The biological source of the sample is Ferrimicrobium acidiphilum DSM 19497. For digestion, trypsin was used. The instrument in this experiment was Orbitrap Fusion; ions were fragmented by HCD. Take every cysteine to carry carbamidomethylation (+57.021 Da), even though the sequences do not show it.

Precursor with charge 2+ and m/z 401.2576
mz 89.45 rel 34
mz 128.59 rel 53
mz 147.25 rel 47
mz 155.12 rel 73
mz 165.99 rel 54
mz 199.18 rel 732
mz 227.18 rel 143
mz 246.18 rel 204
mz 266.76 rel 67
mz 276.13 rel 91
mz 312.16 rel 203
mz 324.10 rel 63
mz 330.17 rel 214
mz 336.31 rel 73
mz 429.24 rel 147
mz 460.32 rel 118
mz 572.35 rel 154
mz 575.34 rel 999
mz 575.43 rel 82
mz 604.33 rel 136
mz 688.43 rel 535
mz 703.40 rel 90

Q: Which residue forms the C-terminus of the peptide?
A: Lysine (K).

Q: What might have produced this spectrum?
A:
1. LIDTLVK (confidence 98%)

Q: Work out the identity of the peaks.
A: 246.18 y2, 460.32 y4, 575.34 y5, 688.43 y6, 227.18 b2, 199.18 a2, 312.16 IDT-H2O internal, 330.17 IDT internal, 429.24 DTLV internal

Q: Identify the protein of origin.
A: UvrABC system protein A (uvrA, A0A0D8FX64), residues 532 to 538.

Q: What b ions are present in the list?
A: b2.

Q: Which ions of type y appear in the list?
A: y2, y4, y5 and y6.